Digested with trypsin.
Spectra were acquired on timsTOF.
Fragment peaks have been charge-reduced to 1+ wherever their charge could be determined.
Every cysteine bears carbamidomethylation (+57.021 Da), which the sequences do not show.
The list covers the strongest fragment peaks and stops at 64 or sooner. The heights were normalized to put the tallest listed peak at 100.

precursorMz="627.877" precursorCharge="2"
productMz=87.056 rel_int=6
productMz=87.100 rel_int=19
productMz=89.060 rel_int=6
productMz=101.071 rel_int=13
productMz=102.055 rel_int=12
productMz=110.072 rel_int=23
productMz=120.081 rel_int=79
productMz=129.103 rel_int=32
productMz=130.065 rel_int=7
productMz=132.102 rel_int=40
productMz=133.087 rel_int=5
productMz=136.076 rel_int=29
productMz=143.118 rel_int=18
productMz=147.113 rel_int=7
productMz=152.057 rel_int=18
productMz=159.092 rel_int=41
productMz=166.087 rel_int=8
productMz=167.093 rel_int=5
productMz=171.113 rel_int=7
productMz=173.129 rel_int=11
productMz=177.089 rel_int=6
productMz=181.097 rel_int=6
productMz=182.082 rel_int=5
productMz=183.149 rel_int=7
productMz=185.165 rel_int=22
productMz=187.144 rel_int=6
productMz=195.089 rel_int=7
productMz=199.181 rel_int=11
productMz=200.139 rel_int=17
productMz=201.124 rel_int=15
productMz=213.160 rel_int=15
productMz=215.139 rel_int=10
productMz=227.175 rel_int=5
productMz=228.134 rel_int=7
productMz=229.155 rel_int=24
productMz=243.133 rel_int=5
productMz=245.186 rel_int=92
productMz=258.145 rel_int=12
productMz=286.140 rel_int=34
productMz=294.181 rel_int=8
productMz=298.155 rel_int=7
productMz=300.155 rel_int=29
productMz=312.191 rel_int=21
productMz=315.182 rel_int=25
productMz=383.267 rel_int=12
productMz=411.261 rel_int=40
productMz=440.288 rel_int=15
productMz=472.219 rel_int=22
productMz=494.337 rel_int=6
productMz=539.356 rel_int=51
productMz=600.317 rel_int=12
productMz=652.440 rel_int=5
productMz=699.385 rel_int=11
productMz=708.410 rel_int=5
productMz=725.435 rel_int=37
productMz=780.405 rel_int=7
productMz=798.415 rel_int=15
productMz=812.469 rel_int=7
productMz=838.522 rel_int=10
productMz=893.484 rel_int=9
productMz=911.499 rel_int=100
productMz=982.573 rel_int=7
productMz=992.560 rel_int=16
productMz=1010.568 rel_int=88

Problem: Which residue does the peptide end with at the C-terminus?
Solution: L/I, that is, leucine or isoleucine.

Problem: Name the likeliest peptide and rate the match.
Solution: DGIWKPTLVIL
Certainty: high, 99%

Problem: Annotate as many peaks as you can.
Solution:
- 132.10: y1
- 159.09: W immonium
- 227.18: y2-H2O
- 245.19: y2
- 258.15: a3
- 286.14: b3
- 294.18: PTL-H2O internal
- 312.19: PTL internal
- 383.27: y7-H2O 2+
- 411.26: PTLV internal
- 440.29: KPTL internal
- 472.22: b4
- 600.32: b5
- 780.41: b7-H2O
- 798.42: b7
- 893.48: b8-H2O
- 911.50: b8
- 982.57: a9
- 992.56: b9-H2O
- 1010.57: b9

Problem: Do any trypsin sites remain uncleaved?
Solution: Count: 0.

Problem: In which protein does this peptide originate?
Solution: Actin-related protein 2/3 complex subunit 1A (Arpc1a, Q9R0Q6), residues 83 to 93 (other genes whose proteins hold it: 1).